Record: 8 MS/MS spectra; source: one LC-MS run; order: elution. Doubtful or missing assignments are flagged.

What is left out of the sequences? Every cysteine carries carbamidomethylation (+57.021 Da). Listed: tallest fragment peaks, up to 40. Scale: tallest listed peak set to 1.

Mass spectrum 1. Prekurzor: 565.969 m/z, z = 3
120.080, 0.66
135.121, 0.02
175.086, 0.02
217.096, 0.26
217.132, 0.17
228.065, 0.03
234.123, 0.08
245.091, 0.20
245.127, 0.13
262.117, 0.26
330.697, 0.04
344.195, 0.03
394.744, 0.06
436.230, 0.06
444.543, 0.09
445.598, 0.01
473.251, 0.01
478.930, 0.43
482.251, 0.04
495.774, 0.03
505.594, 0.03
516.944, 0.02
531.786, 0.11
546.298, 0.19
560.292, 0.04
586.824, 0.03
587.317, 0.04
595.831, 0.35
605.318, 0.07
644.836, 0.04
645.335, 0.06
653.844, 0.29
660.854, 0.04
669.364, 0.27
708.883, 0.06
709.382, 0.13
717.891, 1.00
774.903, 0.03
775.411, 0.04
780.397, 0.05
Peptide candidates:
1) FNPFVTSDRSKNRK (0.99)
Chemical formula: C74H118N24O22
Cleavages seen: 7 of 13
Neutral mass: 1694.885 Da
Annotated peaks:
120.080, 0.66 [imm. F]
135.121, 0.02 [?]
175.086, 0.02 [?]
217.096, 0.26 [?]
217.132, 0.17 [int PF-CO]
228.065, 0.03 [?]
234.123, 0.08 [a2]
245.091, 0.20 [b2-NH3]
245.127, 0.13 [int PF]
262.117, 0.26 [b2]
330.697, 0.04 [?]
344.195, 0.03 [int PFV]
394.744, 0.06 [y6(2+)]
436.230, 0.06 [?]
444.543, 0.09 [?]
445.598, 0.01 [?]
473.251, 0.01 [?]
478.930, 0.43 [y12(3+)]
482.251, 0.04 [?]
495.774, 0.03 [y8(2+)]
505.594, 0.03 [?]
516.944, 0.02 [y13(3+)]
531.786, 0.11 [?]
546.298, 0.19 [y9(2+)]
560.292, 0.04 [prec-NH3(3+)]
586.824, 0.03 [y10-H2O(2+)]
587.317, 0.04 [y10-NH3(2+)]
595.831, 0.35 [y10(2+)]
605.318, 0.07 [?]
644.836, 0.04 [?]
645.335, 0.06 [?]
653.844, 0.29 [?]
660.854, 0.04 [y11-NH3(2+)]
669.364, 0.27 [y11(2+)]
708.883, 0.06 [y12-H2O(2+)]
709.382, 0.13 [y12-NH3(2+)]
717.891, 1.00 [y12(2+)]
774.903, 0.03 [?]
775.411, 0.04 [?]
780.397, 0.05 [?]

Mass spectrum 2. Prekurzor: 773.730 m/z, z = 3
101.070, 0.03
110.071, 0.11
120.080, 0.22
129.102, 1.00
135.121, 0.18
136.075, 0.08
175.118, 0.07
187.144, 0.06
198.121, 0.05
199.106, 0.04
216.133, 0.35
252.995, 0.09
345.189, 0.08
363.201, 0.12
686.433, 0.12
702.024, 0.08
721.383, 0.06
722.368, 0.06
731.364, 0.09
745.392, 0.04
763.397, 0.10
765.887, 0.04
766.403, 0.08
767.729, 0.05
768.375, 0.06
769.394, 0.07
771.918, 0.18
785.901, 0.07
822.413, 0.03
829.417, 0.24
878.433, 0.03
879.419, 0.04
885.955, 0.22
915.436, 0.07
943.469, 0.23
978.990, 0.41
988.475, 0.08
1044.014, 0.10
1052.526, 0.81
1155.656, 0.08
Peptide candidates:
1) SKFADLSEAANRNNDALRQAK (0.90)
Chemical formula: C96H159N33O34
Cleavages seen: 8 of 20
Neutral mass: 2318.168 Da
Annotated peaks:
101.070, 0.03 [imm. Q]
110.071, 0.11 [?]
120.080, 0.22 [imm. F]
129.102, 1.00 [y1-H2O]
135.121, 0.18 [?]
136.075, 0.08 [?]
175.118, 0.07 [?]
187.144, 0.06 [?]
198.121, 0.05 [b2-H2O]
199.106, 0.04 [b2-NH3]
216.133, 0.35 [b2]
252.995, 0.09 [?]
345.189, 0.08 [b3-H2O]
363.201, 0.12 [b3]
686.433, 0.12 [y6]
702.024, 0.08 [?]
721.383, 0.06 [y13(2+)]
722.368, 0.06 [?]
731.364, 0.09 [b7-H2O]
745.392, 0.04 [?]
763.397, 0.10 [?]
765.887, 0.04 [?]
766.403, 0.08 [?]
767.729, 0.05 [prec-H2O(3+)]
768.375, 0.06 [?]
769.394, 0.07 [?]
771.918, 0.18 [?]
785.901, 0.07 [y14(2+)]
822.413, 0.03 [?]
829.417, 0.24 [y15(2+)]
878.433, 0.03 [b8]
879.419, 0.04 [?]
885.955, 0.22 [y16(2+)]
915.436, 0.07 [?]
943.469, 0.23 [y17(2+)]
978.990, 0.41 [y18(2+)]
988.475, 0.08 [?]
1044.014, 0.10 [y19-NH3(2+)]
1052.526, 0.81 [y19(2+)]
1155.656, 0.08 [?]

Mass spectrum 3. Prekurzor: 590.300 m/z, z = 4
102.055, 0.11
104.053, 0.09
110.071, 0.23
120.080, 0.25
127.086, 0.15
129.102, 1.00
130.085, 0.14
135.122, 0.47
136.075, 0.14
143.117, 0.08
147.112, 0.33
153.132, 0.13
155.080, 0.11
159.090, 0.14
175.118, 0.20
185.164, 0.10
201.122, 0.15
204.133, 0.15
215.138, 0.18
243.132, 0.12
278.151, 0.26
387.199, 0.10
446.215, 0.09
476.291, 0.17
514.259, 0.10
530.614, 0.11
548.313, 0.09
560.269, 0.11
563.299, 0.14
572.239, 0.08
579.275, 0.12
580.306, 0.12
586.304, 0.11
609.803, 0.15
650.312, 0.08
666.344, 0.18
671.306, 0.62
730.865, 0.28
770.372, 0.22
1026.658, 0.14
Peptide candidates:
1) NRTPSDVKELVLDNSRSNEGK (0.90)
Chemical formula: C96H164N32O37
Cleavages seen: 9 of 20
Neutral mass: 2357.171 Da
Annotated peaks:
102.055, 0.11 [imm. E]
104.053, 0.09 [?]
110.071, 0.23 [?]
120.080, 0.25 [?]
127.086, 0.15 [?]
129.102, 1.00 [y1-H2O]
130.085, 0.14 [y1-NH3]
135.122, 0.47 [?]
136.075, 0.14 [?]
143.117, 0.08 [?]
147.112, 0.33 [y1]
153.132, 0.13 [?]
155.080, 0.11 [?]
159.090, 0.14 [?]
175.118, 0.20 [?]
185.164, 0.10 [?]
201.122, 0.15 [?]
204.133, 0.15 [y2]
215.138, 0.18 [?]
243.132, 0.12 [?]
278.151, 0.26 [?]
387.199, 0.10 [?]
446.215, 0.09 [y8(2+)]
476.291, 0.17 [?]
514.259, 0.10 [b9(2+)]
530.614, 0.11 [?]
548.313, 0.09 [?]
560.269, 0.11 [y10(2+)]
563.299, 0.14 [y15(3+)]
572.239, 0.08 [?]
579.275, 0.12 [?]
580.306, 0.12 [?]
586.304, 0.11 [?]
609.803, 0.15 [y11(2+)]
650.312, 0.08 [?]
666.344, 0.18 [y12(2+)]
671.306, 0.62 [b6]
730.865, 0.28 [y13(2+)]
770.372, 0.22 [b7]
1026.658, 0.14 [?]

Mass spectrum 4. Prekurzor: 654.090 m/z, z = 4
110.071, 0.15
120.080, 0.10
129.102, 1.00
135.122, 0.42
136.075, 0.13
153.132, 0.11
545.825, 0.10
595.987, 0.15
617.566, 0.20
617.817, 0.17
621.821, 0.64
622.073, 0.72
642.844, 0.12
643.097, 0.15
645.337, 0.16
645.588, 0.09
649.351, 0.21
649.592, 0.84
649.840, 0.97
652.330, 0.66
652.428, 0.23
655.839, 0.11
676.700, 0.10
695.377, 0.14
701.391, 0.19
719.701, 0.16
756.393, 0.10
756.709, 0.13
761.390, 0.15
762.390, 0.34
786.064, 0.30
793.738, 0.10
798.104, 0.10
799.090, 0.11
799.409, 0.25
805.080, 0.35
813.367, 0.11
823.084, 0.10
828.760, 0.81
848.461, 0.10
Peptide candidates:
1) KAQ[+0.9840]QELEEQTRRALELEQERK (0.20)
2) KAQQ[+0.9840]ELEEQTRRALELEQERK (0.20)
3) KAQQELEEQTRRALELEQ[+0.9840]ERK (0.15)
4) KAQQELEEQTRRALELEQERK selected as M+1 (0.15)
Neutral mass: 2612.331 Da
Annotated peaks for the leading candidate:
110.071, 0.15 [?]
120.080, 0.10 [?]
129.102, 1.00 [y1-H2O]
135.122, 0.42 [?]
136.075, 0.13 [?]
153.132, 0.11 [?]
545.825, 0.10 [?]
595.987, 0.15 [y14(3+)]
617.566, 0.20 [?]
617.817, 0.17 [?]
621.821, 0.64 [?]
622.073, 0.72 [?]
642.844, 0.12 [?]
643.097, 0.15 [?]
645.337, 0.16 [?]
645.588, 0.09 [?]
649.351, 0.21 [?]
649.592, 0.84 [prec-H2O(4+)]
649.840, 0.97 [prec-NH3(4+)]
652.330, 0.66 [?]
652.428, 0.23 [?]
655.839, 0.11 [?]
676.700, 0.10 [y16(3+)]
695.377, 0.14 [?]
701.391, 0.19 [?]
719.701, 0.16 [y17(3+)]
756.393, 0.10 [?]
756.709, 0.13 [?]
761.390, 0.15 [?]
762.390, 0.34 [y18(3+)]
786.064, 0.30 [?]
793.738, 0.10 [?]
798.104, 0.10 [?]
799.090, 0.11 [?]
799.409, 0.25 [?]
805.080, 0.35 [?]
813.367, 0.11 [?]
823.084, 0.10 [b20(3+)]
828.760, 0.81 [?]
848.461, 0.10 [?]

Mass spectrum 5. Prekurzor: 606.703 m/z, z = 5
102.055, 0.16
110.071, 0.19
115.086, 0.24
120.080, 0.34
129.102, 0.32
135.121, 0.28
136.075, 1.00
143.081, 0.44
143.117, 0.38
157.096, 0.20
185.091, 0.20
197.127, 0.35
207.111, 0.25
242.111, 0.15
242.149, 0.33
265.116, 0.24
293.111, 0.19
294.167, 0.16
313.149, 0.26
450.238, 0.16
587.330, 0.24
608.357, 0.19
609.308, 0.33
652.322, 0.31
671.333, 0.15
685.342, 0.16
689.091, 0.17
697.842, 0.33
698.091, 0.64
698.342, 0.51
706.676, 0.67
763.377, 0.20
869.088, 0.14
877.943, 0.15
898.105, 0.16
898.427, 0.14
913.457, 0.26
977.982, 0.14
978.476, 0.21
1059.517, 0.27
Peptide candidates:
1) AAVPSGASTGIYEALELRDNDKTRYM[+15.9949]GK (0.90)
Chemical formula: C129H209N37O45S
Cleavages seen: 8 of 27
Neutral mass: 3028.479 Da
Annotated peaks:
102.055, 0.16 [imm. E]
110.071, 0.19 [?]
115.086, 0.24 [a2]
120.080, 0.34 [?]
129.102, 0.32 [y1-H2O]
135.121, 0.28 [?]
136.075, 1.00 [imm. Y]
143.081, 0.44 [b2]
143.117, 0.38 [?]
157.096, 0.20 [int PS-CO]
185.091, 0.20 [int PS]
197.127, 0.35 [int VP]
207.111, 0.25 [?]
242.111, 0.15 [int PSG]
242.149, 0.33 [b3]
265.116, 0.24 [int YE-CO]
293.111, 0.19 [int YE]
294.167, 0.16 [?]
313.149, 0.26 [int PSGA]
450.238, 0.16 [y7(2+)]
587.330, 0.24 [?]
608.357, 0.19 [?]
609.308, 0.33 [y15(3+)]
652.322, 0.31 [y16(3+)]
671.333, 0.15 [?]
685.342, 0.16 [?]
689.091, 0.17 [?]
697.842, 0.33 [?]
698.091, 0.64 [?]
698.342, 0.51 [?]
706.676, 0.67 [y17(3+)]
763.377, 0.20 [y19(3+)]
869.088, 0.14 [?]
877.943, 0.15 [y14(2+)]
898.105, 0.16 [?]
898.427, 0.14 [?]
913.457, 0.26 [y15(2+)]
977.982, 0.14 [y16(2+)]
978.476, 0.21 [y16(2+)+i]
1059.517, 0.27 [y17(2+)]

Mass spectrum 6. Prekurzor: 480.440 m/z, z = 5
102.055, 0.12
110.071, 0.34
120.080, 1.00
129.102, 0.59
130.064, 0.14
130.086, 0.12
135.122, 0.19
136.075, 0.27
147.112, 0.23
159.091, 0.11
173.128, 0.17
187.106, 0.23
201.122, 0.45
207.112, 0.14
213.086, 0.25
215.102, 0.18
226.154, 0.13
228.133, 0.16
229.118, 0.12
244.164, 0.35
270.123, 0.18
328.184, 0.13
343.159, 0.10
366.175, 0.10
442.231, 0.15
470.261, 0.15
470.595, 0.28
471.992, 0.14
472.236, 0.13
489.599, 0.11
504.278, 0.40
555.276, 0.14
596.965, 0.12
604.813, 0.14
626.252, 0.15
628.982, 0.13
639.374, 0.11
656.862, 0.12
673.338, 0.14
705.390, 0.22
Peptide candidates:
1) VDIN[+0.9840]APDVEVHGPDWHLKMPK (0.60)
2) VDINAPDVEVHGPDWHLKMPK selected as M+1 (0.30)
Deamidation and a 13C precursor both add about 1 Da.
Neutral mass: 2397.164 Da
Annotated peaks for the leading candidate:
102.055, 0.12 [imm. E]
110.071, 0.34 [imm. H]
120.080, 1.00 [?]
129.102, 0.59 [y1-H2O]
130.064, 0.14 [?]
130.086, 0.12 [y1-NH3]
135.122, 0.19 [?]
136.075, 0.27 [?]
147.112, 0.23 [y1]
159.091, 0.11 [imm. W]
173.128, 0.17 [?]
187.106, 0.23 [a2]
201.122, 0.45 [?]
207.112, 0.14 [?]
213.086, 0.25 [?]
215.102, 0.18 [b2]
226.154, 0.13 [y2-H2O]
228.133, 0.16 [?]
229.118, 0.12 [?]
244.164, 0.35 [y2]
270.123, 0.18 [?]
328.184, 0.13 [b3]
343.159, 0.10 [?]
366.175, 0.10 [int EVH]
442.231, 0.15 [?]
470.261, 0.15 [y7(2+)]
470.595, 0.28 [?]
471.992, 0.14 [?]
472.236, 0.13 [?]
489.599, 0.11 [?]
504.278, 0.40 [?]
555.276, 0.14 [?]
596.965, 0.12 [?]
604.813, 0.14 [y10(2+)]
626.252, 0.15 [?]
628.982, 0.13 [y16(3+)]
639.374, 0.11 [?]
656.862, 0.12 [?]
673.338, 0.14 [y11(2+)]
705.390, 0.22 [?]

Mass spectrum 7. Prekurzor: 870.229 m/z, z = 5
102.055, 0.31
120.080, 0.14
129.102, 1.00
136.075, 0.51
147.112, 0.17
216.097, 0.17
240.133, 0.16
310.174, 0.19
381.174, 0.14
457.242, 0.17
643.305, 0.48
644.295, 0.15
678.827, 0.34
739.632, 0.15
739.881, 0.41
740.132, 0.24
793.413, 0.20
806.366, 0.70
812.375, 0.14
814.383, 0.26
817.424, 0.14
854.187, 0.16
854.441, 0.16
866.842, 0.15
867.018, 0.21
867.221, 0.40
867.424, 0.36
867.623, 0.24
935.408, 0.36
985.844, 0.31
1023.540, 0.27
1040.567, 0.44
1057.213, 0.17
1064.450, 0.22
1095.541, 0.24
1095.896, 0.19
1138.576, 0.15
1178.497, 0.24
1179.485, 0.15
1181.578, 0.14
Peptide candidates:
1) IKEKYIDQEELNKTKPIWTRNPDDITNEEYGEFYK (0.90)
Chemical formula: C196H296N48O64
Cleavages seen: 10 of 34
Neutral mass: 4346.109 Da
Annotated peaks:
102.055, 0.31 [imm. E]
120.080, 0.14 [imm. F]
129.102, 1.00 [y1-H2O]
136.075, 0.51 [imm. Y]
147.112, 0.17 [y1]
216.097, 0.17 [?]
240.133, 0.16 [?]
310.174, 0.19 [y2]
381.174, 0.14 [?]
457.242, 0.17 [y3]
643.305, 0.48 [y5]
644.295, 0.15 [?]
678.827, 0.34 [?]
739.632, 0.15 [?]
739.881, 0.41 [?]
740.132, 0.24 [?]
793.413, 0.20 [?]
806.366, 0.70 [y6]
812.375, 0.14 [?]
814.383, 0.26 [?]
817.424, 0.14 [?]
854.187, 0.16 [?]
854.441, 0.16 [?]
866.842, 0.15 [?]
867.018, 0.21 [?]
867.221, 0.40 [?]
867.424, 0.36 [?]
867.623, 0.24 [?]
935.408, 0.36 [y7]
985.844, 0.31 [b24(3+)]
1023.540, 0.27 [b25(3+)]
1040.567, 0.44 [?]
1057.213, 0.17 [b26(3+)]
1064.450, 0.22 [y8]
1095.541, 0.24 [?]
1095.896, 0.19 [?]
1138.576, 0.15 [?]
1178.497, 0.24 [y9]
1179.485, 0.15 [?]
1181.578, 0.14 [?]

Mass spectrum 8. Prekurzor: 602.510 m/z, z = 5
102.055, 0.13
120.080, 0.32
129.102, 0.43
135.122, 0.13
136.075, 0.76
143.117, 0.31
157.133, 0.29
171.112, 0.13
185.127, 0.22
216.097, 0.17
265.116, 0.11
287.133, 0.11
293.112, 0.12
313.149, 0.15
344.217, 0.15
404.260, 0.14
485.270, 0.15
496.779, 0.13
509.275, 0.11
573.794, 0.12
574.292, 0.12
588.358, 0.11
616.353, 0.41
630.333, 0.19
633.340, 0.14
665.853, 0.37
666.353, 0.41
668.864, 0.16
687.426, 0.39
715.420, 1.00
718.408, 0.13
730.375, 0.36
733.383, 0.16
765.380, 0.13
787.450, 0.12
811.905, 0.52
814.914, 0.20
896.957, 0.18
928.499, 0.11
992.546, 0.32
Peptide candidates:
1) GLFRAAVPSGASTGIYEALELRDNDKTR selected as M+1 (0.90)
Chemical formula: C130H211N39O43
Cleavages seen: 11 of 27
Neutral mass: 3007.514 Da (M+1 peak)
Annotated peaks:
102.055, 0.13 [imm. E]
120.080, 0.32 [imm. F]
129.102, 0.43 [?]
135.122, 0.13 [?]
136.075, 0.76 [imm. Y]
143.117, 0.31 [a2]
157.133, 0.29 [int AL-CO]
171.112, 0.13 [b2]
185.127, 0.22 [int AL]
216.097, 0.17 [int SGA]
265.116, 0.11 [int YE-CO]
287.133, 0.11 [?]
293.112, 0.12 [int YE]
313.149, 0.15 [int PSGA]
344.217, 0.15 [?]
404.260, 0.14 [y3]
485.270, 0.15 [?]
496.779, 0.13 [?]
509.275, 0.11 [y8(2+)]
573.794, 0.12 [y9(2+)]
574.292, 0.12 [y9(2+)+i]
588.358, 0.11 [a6]
616.353, 0.41 [b6]
630.333, 0.19 [y10(2+)]
633.340, 0.14 [?]
665.853, 0.37 [y11(2+)]
666.353, 0.41 [y11(2+)+i]
668.864, 0.16 [?]
687.426, 0.39 [a7]
715.420, 1.00 [b7]
718.408, 0.13 [?]
730.375, 0.36 [y12(2+)]
733.383, 0.16 [?]
765.380, 0.13 [?]
787.450, 0.12 [?]
811.905, 0.52 [y13(2+)]
814.914, 0.20 [?]
896.957, 0.18 [y15(2+)]
928.499, 0.11 [?]
992.546, 0.32 [?]

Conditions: The specimen is from Homo sapiens. Q-Exactive Plus LC-MS/MS proteomics of cell lysate; S1-S4 are fractions or sample sets, with 'Neg' and 'Pos' probably denoting set labels. Digestion was done with trypsin. These are HCD spectra.